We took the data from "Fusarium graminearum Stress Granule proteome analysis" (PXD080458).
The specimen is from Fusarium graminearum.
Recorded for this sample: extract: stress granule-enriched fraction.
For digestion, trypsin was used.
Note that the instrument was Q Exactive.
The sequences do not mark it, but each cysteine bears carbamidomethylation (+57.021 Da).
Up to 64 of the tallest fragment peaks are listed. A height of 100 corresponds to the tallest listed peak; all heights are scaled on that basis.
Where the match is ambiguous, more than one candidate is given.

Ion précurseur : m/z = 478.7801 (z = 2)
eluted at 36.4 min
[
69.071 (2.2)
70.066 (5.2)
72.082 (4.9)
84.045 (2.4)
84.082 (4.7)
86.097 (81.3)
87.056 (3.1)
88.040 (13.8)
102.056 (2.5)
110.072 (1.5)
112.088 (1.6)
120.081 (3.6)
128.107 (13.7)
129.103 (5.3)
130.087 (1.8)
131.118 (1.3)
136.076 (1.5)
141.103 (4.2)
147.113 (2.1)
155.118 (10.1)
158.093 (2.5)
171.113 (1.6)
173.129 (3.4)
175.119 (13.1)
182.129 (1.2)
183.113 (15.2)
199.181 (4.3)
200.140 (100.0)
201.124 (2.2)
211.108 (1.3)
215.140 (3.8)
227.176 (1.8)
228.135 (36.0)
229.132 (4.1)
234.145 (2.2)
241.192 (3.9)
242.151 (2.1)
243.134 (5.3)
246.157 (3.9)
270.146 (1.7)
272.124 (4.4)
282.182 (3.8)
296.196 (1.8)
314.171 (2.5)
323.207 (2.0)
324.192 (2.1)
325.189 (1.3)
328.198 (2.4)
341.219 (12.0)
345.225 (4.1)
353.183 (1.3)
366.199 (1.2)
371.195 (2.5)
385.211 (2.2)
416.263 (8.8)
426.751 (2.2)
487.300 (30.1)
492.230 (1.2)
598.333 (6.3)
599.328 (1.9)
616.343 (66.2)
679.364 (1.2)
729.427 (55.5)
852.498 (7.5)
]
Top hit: NLIEAAVAR (99%)
Mods: none
Mass error: +0.6 ppm
Intensity explained: 79%
Cleavages seen: 7 of 8
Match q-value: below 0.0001
Source protein: Transcriptional regulatory protein (FUG_LOCUS507908, A0A4U9EQL6)
Residues whose order the peaks leave open: N1-L2
What each peak is: immonium V = 72.08, immonium E-H2O = 84.05, immonium L/I = 86.10, a1 = 87.06, immonium E = 102.06, immonium R-NH3 = 112.09, y1-NH3 = 158.09, int AV = 171.11, y1 = 175.12, int LI-CO = 199.18, a2 = 200.14, b2-NH3 = 211.11, int IE-CO = 215.14, int LI = 227.18, b2 = 228.14, y2-NH3 = 229.13, int AAV = 242.15, int IE = 243.13, y2 = 246.16, int EAA = 272.12, int IEA = 314.17, b3-H2O = 323.21, b3-NH3 = 324.19, y3-NH3 = 328.20, b3 = 341.22, y3 = 345.23, int EAAV = 371.20, int IEAA = 385.21, y4 = 416.26, y5 = 487.30, y6-H2O = 598.33, y6 = 616.34, y7 = 729.43